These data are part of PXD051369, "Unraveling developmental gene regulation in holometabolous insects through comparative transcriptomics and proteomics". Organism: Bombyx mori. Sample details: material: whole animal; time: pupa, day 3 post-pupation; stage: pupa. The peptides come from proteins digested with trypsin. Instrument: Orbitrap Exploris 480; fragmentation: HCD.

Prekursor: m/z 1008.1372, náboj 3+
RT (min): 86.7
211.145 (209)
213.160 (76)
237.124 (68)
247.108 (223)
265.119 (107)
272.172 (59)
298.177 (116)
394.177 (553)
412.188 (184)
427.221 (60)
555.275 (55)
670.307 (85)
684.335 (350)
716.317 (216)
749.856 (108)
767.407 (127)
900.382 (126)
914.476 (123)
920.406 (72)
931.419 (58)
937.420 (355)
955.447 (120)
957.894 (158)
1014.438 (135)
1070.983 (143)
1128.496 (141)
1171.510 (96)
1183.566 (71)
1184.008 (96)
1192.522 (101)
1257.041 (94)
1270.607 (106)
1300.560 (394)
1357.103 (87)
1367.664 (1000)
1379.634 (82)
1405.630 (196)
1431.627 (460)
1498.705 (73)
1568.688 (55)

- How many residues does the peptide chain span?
  It contains 27 residues.

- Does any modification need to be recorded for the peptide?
  Yes. Mods: carbamidomethylation on C12 and carbamidomethylation on C21.

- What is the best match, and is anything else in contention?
  LVPLSEQDLIDC[Carbamidomethyl]AHPYGGHGC[Carbamidomethyl]SGTWPR
Estimated probability: 99%
Close rivals: none in contention

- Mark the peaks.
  [(213.160, "b2"), (272.172, "y2"), (298.177, "internal-PLS"), (427.221, "internal-PLSE"), (555.275, "internal-PLSEQ"), (670.307, "internal-PLSEQD"), (716.317, "y13++"), (900.382, "y16++"), (920.406, "y8"), (937.420, "y25+++"), (957.894, "y17++"), (1014.438, "y18++"), (1070.983, "y19++"), (1128.496, "y20++"), (1171.510, "y11"), (1184.008, "y21-NH3++"), (1192.522, "y21++"), (1257.041, "y22++"), (1300.560, "y23++"), (1357.103, "y24++"), (1405.630, "y25++"), (1431.627, "y13"), (1568.688, "y14")]